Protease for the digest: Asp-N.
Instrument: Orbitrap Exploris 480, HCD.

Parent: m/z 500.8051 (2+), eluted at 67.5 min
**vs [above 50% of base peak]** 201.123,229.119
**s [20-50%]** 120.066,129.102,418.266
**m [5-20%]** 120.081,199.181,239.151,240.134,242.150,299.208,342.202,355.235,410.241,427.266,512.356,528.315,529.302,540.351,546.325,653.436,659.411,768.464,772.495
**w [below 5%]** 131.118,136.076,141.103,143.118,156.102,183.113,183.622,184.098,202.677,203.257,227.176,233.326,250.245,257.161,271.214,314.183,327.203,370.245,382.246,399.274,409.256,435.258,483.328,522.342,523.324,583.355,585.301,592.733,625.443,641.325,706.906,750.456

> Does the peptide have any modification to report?
Nope.

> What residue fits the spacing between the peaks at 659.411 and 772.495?
The difference is 113.084, which corresponds to leucine or isoleucine (L/I), residue mass 113.084.

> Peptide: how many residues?
It contains 9 residues.

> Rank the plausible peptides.
DLILQKGIT
Posterior probability: 0.99

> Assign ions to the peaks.
201.123: a2
229.119: b2
120.066: y1
418.266: y4
659.411: y6
768.464: b7
342.202: b3
427.266: int LQKG
242.150: int LQ
546.325: y5
199.181: int LI-CO
772.495: y7
528.315: y5-H2O
529.302: y5-NH3
355.235: int ILQ
299.208: int KGI
227.176: int LI
257.161: int QK
370.245: int LQK
314.183: int QKG
483.328: int ILQK
750.456: b7-H2O

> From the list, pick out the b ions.
b2, b3 and b7.